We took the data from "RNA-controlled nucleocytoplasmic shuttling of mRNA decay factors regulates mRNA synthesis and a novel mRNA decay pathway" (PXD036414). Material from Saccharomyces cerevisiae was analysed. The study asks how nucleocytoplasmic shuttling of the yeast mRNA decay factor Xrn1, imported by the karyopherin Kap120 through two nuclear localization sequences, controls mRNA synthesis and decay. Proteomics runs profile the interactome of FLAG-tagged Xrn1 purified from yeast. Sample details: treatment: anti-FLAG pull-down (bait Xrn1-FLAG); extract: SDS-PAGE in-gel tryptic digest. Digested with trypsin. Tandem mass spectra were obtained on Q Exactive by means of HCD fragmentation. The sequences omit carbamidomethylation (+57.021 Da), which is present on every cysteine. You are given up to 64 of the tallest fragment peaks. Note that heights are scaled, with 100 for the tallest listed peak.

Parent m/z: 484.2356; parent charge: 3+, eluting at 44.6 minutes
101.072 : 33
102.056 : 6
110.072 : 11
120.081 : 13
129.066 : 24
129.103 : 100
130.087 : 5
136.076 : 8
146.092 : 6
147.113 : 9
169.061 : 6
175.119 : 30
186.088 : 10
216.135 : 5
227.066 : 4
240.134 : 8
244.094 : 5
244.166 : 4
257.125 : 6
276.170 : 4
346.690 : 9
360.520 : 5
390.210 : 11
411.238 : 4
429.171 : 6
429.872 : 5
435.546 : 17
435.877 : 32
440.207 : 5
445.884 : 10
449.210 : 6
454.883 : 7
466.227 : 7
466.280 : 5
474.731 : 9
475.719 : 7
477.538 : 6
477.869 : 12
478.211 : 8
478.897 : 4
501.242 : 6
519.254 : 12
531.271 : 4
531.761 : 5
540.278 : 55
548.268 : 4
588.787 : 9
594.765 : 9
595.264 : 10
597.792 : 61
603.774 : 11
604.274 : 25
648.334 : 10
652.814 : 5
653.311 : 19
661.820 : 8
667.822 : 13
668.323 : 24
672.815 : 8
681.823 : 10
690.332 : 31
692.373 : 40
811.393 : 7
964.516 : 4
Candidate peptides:
  AGQDN[Deamidated]GSKPEYKR, probability 0.95
PTMs: deamidation on N5; Elemental formula: C60H95N19O23; Intensity explained: 45%; Bond coverage: 8 of 12; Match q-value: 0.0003; Protein match: Nucleolar protein 13 (NOP13, P53883); Location: 349-361; Species: Saccharomyces cerevisiae; Observed mass: 1449.685 Da; Residues whose order the peaks leave open: G6-K8, P9-E10, Y11-K12
Interpreted peaks: 597.79 (y10^2+), 540.28 (y9^2+), 692.37 (y5), 101.07 (a2), 690.33 (y12^2+), 175.12 (y1), 129.07 (b2), 653.31 (y11-NH3^2+), 681.82 (y12-NH3^2+), 186.09 (internal GQ), 346.69 (y5^2+), 588.79 (y10-H2O^2+), 136.08 (Imm-Y), 661.82 (y11^2+), 102.06 (Imm-E), 257.13 (b3), 216.14 (internal SK), 531.76 (y9-NH3^2+), 652.81 (y11-H2O^2+), 466.28 (y3), 244.09 (internal QD), 531.27 (y9-H2O^2+), 964.52 (y8)